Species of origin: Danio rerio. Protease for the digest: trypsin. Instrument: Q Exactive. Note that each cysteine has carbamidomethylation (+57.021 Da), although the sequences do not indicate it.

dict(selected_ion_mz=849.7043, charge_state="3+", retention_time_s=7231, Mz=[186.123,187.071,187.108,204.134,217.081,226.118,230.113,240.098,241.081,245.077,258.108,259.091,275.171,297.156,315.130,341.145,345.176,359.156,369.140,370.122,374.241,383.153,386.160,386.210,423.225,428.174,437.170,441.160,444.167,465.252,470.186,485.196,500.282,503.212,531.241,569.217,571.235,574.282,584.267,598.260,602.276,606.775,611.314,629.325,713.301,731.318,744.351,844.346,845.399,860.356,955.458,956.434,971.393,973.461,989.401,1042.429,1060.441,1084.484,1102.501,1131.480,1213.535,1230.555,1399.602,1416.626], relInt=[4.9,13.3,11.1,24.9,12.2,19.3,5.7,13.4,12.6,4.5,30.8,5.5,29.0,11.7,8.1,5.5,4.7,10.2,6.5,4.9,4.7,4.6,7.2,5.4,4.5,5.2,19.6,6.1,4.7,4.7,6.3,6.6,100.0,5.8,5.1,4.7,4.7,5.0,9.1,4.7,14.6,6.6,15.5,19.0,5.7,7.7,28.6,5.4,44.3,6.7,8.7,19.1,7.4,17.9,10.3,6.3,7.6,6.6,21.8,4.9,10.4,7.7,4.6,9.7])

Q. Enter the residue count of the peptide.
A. 25 residues.

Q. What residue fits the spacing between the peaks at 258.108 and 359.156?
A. Gap 101.048: threonine (T), residue mass 101.048.

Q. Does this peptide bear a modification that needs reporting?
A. Negative.

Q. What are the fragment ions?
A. 204.134 = y2 +GK | 275.171 = y3 +A | 500.282 = y5 +PQ | 629.325 = y6 +E | 744.351 = y7 +D | 845.399 = y8 +T | 973.461 = y9 +Q | 1102.501 = y10 +E | 1230.555 = y11 +Q | 1416.626 = y13 +GE | 258.108 = b3 +AAD | 359.156 = b4 +T | 503.212 = b6 +SG | 602.276 = b7 +V | 731.318 = b8 +E | 860.356 = b9 +E | 989.401 = b10 +E | 1060.441 = b11 +A | 1131.480 = b12 +A | 186.123 = y2-H2O | 187.108 = y2-NH3 | 611.314 = y6-H2O | 956.434 = y9-NH3 | 1084.484 = y10-H2O | 1213.535 = y11-NH3 | 606.775 = y11-H2O^2+ | 1399.602 = y13-NH3 | 240.098 = b3-H2O | 341.145 = b4-H2O | 428.174 = b5-H2O | 485.196 = b6-H2O | 584.267 = b7-H2O | 971.393 = b10-H2O | 1042.429 = b11-H2O | 230.113 = a3 | 574.282 = a7 | 187.071 = AD internal | 217.081 = DT internal | 226.118 = PQ internal | 241.081 = EE-H2O internal | 245.077 = DE internal | 259.091 = EE internal | 297.156 = PQA internal | 315.130 = GEQ internal | 345.176 = TSGV internal | 470.186 = DEPQ internal

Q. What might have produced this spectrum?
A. AADTSGVEEEAAGEQEQTDEPQAGK [0.99]

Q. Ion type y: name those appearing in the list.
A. y2, y3, y5, y6, y7, y8, y9, y10, y11 and y13.

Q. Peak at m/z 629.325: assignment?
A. The peak at m/z 629.325 is y6: the last 6 residues (EPQAGK), charge 1+.

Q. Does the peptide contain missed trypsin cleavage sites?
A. No.